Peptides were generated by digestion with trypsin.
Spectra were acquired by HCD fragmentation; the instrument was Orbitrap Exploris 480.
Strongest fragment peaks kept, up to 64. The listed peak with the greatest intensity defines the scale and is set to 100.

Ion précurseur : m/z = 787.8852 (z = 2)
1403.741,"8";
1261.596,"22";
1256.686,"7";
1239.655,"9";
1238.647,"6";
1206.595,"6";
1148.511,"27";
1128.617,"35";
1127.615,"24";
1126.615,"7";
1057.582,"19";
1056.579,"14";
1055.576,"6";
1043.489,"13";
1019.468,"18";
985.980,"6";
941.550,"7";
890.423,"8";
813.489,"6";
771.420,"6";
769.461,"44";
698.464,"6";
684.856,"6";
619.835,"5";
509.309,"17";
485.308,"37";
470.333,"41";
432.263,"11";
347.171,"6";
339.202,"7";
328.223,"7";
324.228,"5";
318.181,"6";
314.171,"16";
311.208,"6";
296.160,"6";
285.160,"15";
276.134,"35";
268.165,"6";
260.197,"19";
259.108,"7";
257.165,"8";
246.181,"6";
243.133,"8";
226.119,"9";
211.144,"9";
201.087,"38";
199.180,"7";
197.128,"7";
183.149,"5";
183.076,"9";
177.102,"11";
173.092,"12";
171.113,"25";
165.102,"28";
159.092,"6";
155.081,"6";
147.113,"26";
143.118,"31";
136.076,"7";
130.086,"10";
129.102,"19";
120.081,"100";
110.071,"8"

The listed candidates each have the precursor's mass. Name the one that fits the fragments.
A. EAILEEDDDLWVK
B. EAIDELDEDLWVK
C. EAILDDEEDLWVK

A, which is EAILEEDDDLWVK. Counting the matched b and y ions gives 9 for A, 6 for B and 7 for C.

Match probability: 0.99
Interpreted peaks:
147.113 → y1
246.181 → y2
432.263 → y3
890.423 → y7
1019.468 → y8
1148.511 → y9
1261.596 → y10
201.087 → b2
314.171 → b3
129.102 → y1-18
130.086 → y1-17
183.076 → b2-18
296.160 → b3-18
173.092 → a2
159.092 → Imm-W